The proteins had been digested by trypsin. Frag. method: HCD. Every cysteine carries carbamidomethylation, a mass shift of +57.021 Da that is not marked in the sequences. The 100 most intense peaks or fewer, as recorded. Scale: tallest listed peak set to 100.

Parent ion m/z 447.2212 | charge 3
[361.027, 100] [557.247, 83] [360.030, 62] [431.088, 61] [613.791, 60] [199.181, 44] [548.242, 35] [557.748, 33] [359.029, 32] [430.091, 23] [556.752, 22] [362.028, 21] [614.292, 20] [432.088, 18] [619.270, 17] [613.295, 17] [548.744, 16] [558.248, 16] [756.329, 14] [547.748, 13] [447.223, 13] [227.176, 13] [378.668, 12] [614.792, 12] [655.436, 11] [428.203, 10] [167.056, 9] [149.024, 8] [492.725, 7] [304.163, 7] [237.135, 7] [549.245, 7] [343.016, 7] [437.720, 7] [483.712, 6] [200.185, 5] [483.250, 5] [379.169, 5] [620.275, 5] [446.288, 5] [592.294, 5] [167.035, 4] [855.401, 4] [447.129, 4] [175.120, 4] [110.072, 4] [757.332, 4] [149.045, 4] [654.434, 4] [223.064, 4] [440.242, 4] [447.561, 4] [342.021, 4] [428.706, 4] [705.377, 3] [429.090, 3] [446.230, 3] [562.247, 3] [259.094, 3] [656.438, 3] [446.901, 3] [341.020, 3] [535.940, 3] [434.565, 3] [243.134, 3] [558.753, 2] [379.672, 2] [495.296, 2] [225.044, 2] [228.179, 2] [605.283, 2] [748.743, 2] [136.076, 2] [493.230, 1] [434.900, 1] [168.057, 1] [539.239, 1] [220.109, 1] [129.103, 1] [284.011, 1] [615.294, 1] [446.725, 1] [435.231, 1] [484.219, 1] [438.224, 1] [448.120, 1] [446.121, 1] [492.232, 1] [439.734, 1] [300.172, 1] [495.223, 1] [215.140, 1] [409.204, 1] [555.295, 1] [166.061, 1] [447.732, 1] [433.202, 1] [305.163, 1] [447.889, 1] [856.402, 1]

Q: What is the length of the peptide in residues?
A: 11 residues long.

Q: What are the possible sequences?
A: LLEQ(+0.98)VHGEEER (secure, 99%)

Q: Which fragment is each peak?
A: 557.247 (y9^2); 613.791 (y10^2); 199.181 (a2); 548.242 (y9-H2O^2); 557.748 (y9^2 M+1); 614.292 (y10^2 M+1); 619.270 (y5); 548.744 (y9-H2O^2 M+1); 558.248 (y9^2 M+2); 756.329 (y6); 447.223 (precursor^3); 227.176 (b2); 378.668 (y6^2); 614.792 (y10^2 M+2); 428.203 (y7^2); 492.725 (y8^2); 304.163 (y2); 237.135 (internal VH); 549.245 (y9-H2O^2 M+2); 200.185 (a2 M+1); 379.169 (y6^2 M+1); 620.275 (y5 M+1); 855.401 (y7); 175.120 (y1); 110.072 (imm(H)); 757.332 (y6 M+1); 447.561 (precursor^3 M+1); 428.706 (y7^2 M+1); 562.247 (y4); 259.094 (internal EQ(+0.98)); 243.134 (internal LE); 558.753 (y9^2 M+3); 379.672 (y6^2 M+2); 228.179 (b2 M+1); 493.230 (y8^2 M+1); 615.294 (y10^2 M+3); 495.223 (internal EQ(+0.98)VH); 215.140 (internal LE-CO); 433.202 (y3); 305.163 (y2 M+1); 856.402 (y7 M+1)

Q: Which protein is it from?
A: B box and SPRY domain-containing protein (BSPRY, Q5W0U4), residues 128 to 138.

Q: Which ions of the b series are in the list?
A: b2.

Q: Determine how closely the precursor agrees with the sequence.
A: That is an error of +0.2 ppm, since the calculated m/z is 447.2211.